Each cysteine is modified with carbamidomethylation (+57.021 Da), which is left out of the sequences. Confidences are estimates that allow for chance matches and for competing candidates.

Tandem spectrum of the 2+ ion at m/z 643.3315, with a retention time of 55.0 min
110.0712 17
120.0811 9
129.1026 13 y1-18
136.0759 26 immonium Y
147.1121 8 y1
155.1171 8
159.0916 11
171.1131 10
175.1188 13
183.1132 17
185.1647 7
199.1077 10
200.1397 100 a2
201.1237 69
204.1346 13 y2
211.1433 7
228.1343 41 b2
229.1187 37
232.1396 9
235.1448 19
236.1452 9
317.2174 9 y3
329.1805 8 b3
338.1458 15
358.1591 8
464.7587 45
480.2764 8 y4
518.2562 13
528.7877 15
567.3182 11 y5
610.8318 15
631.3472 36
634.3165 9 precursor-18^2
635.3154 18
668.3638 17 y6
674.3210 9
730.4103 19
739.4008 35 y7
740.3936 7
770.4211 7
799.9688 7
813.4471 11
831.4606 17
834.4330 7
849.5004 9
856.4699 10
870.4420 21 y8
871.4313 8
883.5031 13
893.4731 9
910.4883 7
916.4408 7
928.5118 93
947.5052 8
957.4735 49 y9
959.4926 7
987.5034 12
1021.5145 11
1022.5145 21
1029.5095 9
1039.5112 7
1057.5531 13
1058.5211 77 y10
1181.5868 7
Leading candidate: NLTSMATSYLGK
Match probability: 0.90
Mods: none; Theoretical neutral mass: 1284.6384 Da; Matched intensity: 37%; Backbone bonds with an ion: 10 of 11; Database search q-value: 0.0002; Protein match: Golgi apparatus membrane protein TVP23 homolog B (Tvp23b, Q9D8T4); Residues: 181-192; Measured neutral mass: 1284.648 Da

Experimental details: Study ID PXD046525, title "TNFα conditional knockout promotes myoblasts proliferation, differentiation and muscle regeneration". The sample analysed here came from Mus musculus. Recorded for this sample: material: primary myoblasts; genotype: floxed control (Tnf flox); time: 2 days differentiation; extract: cytoplasmic protein fraction. Peptides were generated by digestion with trypsin. These are HCD spectra acquired on Orbitrap Exploris 480.